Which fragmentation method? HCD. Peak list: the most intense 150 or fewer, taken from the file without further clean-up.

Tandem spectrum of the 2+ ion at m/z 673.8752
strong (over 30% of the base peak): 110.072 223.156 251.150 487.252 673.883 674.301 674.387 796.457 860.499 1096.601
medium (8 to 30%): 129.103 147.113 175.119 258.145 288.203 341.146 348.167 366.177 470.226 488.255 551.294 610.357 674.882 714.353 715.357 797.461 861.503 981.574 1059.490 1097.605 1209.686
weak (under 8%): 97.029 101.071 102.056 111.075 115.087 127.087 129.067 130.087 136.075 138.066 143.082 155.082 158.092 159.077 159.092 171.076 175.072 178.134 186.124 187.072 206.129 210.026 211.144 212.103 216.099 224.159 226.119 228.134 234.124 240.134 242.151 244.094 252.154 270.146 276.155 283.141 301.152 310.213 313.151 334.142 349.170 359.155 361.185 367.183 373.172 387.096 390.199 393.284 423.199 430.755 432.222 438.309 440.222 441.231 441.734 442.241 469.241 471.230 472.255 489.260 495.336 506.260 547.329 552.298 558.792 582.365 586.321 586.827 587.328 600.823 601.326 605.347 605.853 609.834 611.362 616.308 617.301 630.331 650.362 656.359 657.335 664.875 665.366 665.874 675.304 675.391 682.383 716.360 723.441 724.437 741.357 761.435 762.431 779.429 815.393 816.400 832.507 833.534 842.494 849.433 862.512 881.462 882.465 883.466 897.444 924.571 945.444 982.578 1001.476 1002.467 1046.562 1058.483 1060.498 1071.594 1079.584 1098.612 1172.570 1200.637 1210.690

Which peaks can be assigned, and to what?
imm. E at 102.056, imm. H at 110.072, imm. H isotope at 111.075, y1-H2O at 129.103, y1-NH3 at 130.087, y1 at 147.113, GK internal at 186.124, PL internal at 211.144, PN internal at 212.103, NE-CO internal at 216.099, a2 at 223.156, a2 isotope at 224.159, NE internal at 244.094, b2 at 251.150, b2 isotope at 252.154, y2-H2O at 258.145, y2 at 276.155, DGK internal at 301.152, PLV internal at 310.213, PNE internal at 341.146, b3-H2O at 348.167, b3-H2O isotope at 349.170, b3 at 366.177, b3 isotope at 367.183, y3-NH3 at 373.172, y3 at 390.199, b4 at 423.199, b8 2+ at 430.755, KPLV internal at 438.309, y4-H2O at 469.241, y4-NH3 at 470.226, y4-NH3 isotope at 471.230, y4 at 487.252, y4 isotope at 488.255, y4 2nd isotope at 489.260, b5 at 551.294, b5 isotope at 552.298, y5 at 586.321, y5 isotope at 587.328, b11 2+ at 600.823, b11 2+ isotope at 601.326, y11 2+ at 605.347, y11 2+ isotope at 605.853, b6-H2O at 630.331, parent-H2O 2+ at 664.875, parent-NH3 2+ at 665.366, parent-NH3 2+ isotope at 665.874, y6-NH3 at 682.383, b7 at 761.435, y7-NH3 at 779.429, y7 at 796.457, y7 isotope at 797.461, a8 at 832.507, b8-H2O at 842.494, b8 at 860.499, b8 isotope at 861.503, b8 2nd isotope at 862.512, y9 at 981.574, y9 isotope at 982.578, b10 at 1071.594, y10-NH3 at 1079.584, y10 at 1096.601, y10 isotope at 1097.605, y10 2nd isotope at 1098.612, b11 at 1200.637, y11 at 1209.686, y11 isotope at 1210.690

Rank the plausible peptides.
#1 HLDGKPLVPNEK (0.99)

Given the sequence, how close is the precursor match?
Taking 673.8750 as the calculated m/z, the error equals +0.3 ppm.

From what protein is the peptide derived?
Advanced glycosylation end product-specific receptor (AGER, Q15109), residues 158 to 169.

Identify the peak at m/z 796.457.
m/z 796.457 is y7: the last 7 residues (PLVPNEK), charge 1+.

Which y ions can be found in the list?
y1, y2, y3, y4, y5, y7, y9, y10 and y11.